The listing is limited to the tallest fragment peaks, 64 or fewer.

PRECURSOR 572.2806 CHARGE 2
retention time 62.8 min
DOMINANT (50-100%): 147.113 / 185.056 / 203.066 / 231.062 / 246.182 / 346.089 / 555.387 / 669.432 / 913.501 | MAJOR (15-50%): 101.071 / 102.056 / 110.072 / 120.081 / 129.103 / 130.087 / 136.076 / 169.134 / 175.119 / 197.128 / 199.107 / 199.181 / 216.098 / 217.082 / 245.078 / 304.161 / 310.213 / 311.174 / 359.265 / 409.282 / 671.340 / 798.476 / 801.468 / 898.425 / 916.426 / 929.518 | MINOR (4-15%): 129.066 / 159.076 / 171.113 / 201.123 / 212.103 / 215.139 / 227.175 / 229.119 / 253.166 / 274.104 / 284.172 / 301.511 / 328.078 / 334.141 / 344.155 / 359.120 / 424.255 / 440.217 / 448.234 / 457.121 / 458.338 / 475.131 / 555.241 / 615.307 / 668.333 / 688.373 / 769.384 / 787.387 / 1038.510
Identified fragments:
m/z 147.113: y_1
m/z 246.182: y_2
m/z 359.265: y_3
m/z 458.338: y_4
m/z 555.387: y_5
m/z 669.432: y_6
m/z 798.476: y_7
m/z 913.501: y_8
m/z 231.062: b_2
m/z 346.089: b_3
m/z 475.131: b_4
m/z 129.103: y_1-H2O
m/z 130.087: y_1-NH3
m/z 328.078: b_3-H2O
m/z 457.121: b_4-H2O
m/z 203.066: a_2
m/z 169.134: int PV-CO
m/z 197.128: int PV
m/z 212.103: int NP
m/z 217.082: int DE-CO
m/z 245.078: int DE
m/z 310.213: int PVI
m/z 311.174: int NPV
m/z 359.120: int DEN
m/z 409.282: int PVIV
m/z 424.255: int NPVI
m/z 440.217: int ENPV
m/z 102.056: imm(E)
Peptide call: DDDENPVIVK, probability 0.99
Mods: none
Theoretical neutral mass: 1142.5455 Da
Precursor mass error: +1.0 ppm
Intensity explained: 61%
Bonds covered: 8 of 9
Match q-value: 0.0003
Precursor neutral mass: 1142.547 Da
Residues the ladder does not order: none

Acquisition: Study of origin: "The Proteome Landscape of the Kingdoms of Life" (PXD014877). The sample: organism: Gallus gallus; fraction: high-pH fraction 7. The proteins were cleaved with trypsin. Fragment spectra were generated by HCD and measured on Q Exactive.